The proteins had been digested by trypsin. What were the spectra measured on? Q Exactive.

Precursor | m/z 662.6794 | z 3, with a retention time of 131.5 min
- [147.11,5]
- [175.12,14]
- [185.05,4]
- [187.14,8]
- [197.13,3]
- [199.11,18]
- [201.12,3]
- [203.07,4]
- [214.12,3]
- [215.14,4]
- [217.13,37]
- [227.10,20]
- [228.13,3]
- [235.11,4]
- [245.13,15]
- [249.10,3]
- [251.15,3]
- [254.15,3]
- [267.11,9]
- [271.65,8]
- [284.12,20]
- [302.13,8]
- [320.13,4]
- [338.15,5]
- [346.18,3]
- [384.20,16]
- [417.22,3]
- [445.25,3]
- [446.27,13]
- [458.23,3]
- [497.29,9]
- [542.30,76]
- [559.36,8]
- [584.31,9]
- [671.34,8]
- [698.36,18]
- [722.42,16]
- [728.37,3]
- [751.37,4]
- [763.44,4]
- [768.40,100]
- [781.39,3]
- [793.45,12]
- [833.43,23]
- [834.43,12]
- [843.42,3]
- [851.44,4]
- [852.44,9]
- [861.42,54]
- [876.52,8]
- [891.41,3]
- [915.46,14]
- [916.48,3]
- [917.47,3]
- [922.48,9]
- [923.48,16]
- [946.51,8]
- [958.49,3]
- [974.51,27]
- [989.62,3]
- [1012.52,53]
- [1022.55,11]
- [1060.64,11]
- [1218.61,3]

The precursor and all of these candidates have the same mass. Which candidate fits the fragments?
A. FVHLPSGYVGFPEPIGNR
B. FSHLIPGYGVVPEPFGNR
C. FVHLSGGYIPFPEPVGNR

C

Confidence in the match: 99%
Labelled peaks: 768.40 y7, 542.30 y5, 861.42 b8, 1012.52 y9, 217.13 int. PF-CO, 974.51 b9, 227.10 int. PE, 698.36 b7, 199.11 int. PE-CO, 384.20 b3, 245.13 int. PF, 915.46 y8, 175.12 y1, 584.31 b5, 497.29 b4, 671.34 y6, 271.65 y5++, 946.51 a9, 751.37 y7-NH3, 843.42 b8-H2O, 201.12 int. LS, 251.15 int. HL, 346.18 y3, 197.13 int. PV, 458.23 y8++, 445.25 y4